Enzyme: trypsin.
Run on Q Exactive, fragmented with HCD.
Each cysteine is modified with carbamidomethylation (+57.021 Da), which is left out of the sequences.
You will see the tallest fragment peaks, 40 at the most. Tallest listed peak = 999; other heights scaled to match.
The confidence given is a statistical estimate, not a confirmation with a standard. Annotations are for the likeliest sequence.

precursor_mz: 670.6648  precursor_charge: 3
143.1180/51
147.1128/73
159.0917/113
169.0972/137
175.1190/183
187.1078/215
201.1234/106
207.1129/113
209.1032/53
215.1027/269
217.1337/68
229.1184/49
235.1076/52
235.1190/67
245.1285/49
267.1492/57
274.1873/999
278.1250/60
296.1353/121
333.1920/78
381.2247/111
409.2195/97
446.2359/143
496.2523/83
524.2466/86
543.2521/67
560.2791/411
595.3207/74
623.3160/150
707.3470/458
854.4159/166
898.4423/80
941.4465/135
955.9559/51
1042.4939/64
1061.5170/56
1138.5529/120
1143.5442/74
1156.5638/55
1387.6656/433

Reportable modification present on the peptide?
The answer is no.

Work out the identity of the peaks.
175.1190 = y1 | 274.1873 = y2 | 446.2359 = y4 | 560.2791 = y5 | 707.3470 = y6 | 854.4159 = y7 | 941.4465 = y8 | 1042.4939 = y9 | 1143.5442 = y10 | 1387.6656 = y12 | 898.4423 = y16^2 | 955.9559 = y17^2 | 215.1027 = b2 | 623.3160 = b6 | 1156.5638 = b11 | 543.2521 = y5-NH3 | 1138.5529 = b11-H2O | 187.1078 = a2 | 595.3207 = a6 | 201.1234 = internal IS | 207.1129 = internal SF-CO | 209.1032 = internal AH | 217.1337 = internal PF-CO | 229.1184 = internal DI | 235.1076 = internal SF | 235.1190 = internal HP | 245.1285 = internal PF | 278.1250 = internal SAH-H2O | 296.1353 = internal SAH | 409.2195 = internal ISAH

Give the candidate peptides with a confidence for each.
VDISAHPFTTSFFNGDVR
Confidence: confident, 99%
Could also be: -

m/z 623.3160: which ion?
At m/z 623.3160 the ion is b6, which denotes the first 6 residues (VDISAH), charge 1+.

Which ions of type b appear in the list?
b2, b6 and b11.

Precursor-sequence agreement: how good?
Referenced to the computed m/z of 670.6620, the error is +4.1 ppm.

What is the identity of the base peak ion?
It is y2 at m/z 274.1873: the last 2 residues (VR), charge 1+.